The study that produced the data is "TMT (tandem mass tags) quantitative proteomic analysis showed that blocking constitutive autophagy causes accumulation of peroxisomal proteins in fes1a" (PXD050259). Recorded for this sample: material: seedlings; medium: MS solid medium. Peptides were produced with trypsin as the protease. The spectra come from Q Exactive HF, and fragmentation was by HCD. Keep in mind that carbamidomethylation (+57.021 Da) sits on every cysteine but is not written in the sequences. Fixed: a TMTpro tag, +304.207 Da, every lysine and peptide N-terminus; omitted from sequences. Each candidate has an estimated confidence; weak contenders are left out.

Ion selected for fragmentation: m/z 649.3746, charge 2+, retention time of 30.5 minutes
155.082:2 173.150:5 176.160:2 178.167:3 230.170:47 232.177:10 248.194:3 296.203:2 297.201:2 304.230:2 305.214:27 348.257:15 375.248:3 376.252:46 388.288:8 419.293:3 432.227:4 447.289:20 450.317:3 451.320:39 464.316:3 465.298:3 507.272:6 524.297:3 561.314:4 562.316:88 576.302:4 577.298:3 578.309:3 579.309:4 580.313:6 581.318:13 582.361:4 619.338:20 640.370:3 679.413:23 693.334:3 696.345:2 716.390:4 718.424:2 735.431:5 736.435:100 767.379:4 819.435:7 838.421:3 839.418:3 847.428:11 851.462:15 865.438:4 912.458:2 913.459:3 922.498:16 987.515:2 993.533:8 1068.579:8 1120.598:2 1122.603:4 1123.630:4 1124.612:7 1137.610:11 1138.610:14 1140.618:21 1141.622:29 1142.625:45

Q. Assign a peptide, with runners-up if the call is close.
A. AAN[Deamidated]GPMK, secure

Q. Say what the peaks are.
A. y(1) 451.320, y(2) 582.361, y(3) 679.413, y(4) 736.435, y(5) 851.462, y(6) 922.498, b(1) 376.252, b(2) 447.289, b(3) 562.316, b(4) 619.338, b(5) 716.390, b(6) 847.428, y(4)-H2O 718.424, a(1) 348.257, a(2) 419.293, a(6) 819.435, precursor-H2O^2 640.370, int. GP 155.082, cleaved tag 305.214